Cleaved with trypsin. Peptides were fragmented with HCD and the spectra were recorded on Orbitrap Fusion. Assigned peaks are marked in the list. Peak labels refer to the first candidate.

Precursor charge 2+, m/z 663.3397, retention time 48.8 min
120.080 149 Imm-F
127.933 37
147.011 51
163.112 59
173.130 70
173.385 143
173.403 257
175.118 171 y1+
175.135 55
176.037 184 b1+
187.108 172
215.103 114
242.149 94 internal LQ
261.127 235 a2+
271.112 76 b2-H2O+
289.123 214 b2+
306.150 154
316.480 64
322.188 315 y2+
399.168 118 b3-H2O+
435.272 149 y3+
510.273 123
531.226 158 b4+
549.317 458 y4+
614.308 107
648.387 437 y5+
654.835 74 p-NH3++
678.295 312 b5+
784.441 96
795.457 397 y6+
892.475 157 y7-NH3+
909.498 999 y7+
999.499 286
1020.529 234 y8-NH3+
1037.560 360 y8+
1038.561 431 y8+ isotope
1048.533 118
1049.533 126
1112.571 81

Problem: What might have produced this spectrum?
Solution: (fo)-M(ox)LQNFVNIFR
Reliability: probable
Other possibilities: none close

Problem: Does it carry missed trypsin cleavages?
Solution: Missed sites: 0.